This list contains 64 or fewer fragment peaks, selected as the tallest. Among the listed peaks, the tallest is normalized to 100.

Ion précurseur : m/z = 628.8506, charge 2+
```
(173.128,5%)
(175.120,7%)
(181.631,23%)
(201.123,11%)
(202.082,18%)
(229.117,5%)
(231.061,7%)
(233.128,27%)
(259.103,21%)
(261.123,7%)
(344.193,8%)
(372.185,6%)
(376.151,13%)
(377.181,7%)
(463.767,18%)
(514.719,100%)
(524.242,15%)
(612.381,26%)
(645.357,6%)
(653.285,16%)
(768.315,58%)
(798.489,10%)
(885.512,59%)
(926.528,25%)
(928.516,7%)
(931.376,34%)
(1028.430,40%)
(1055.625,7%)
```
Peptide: NSGISSVPINLR (99%)
Intensity explained: 28%; Backbone bonds with an ion: 6 of 11; Protein: Vacuolar protein sorting-associated protein 1 (VPS1, P21576); Residues: 154-165; Observed mass: 1255.687 Da; Peptide ends: one end was not made by the enzyme
Fragment annotation: {"y1+": 175.120, "b2+": 202.082, "b3+": 259.103, "a4+": 344.193, "b4+": 372.185, "y5+": 612.381, "y7+": 798.489, "y8+": 885.512, "y10+": 1055.625}

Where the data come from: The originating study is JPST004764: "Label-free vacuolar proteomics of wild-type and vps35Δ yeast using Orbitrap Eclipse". Species of origin: Saccharomyces cerevisiae. The sample: strain: BY4741; material: isolated vacuoles; genotype: wild type; time: stationary phase. Enzymatic digestion was performed using trypsin. Instrument = Orbitrap Eclipse; fragmentation = HCD.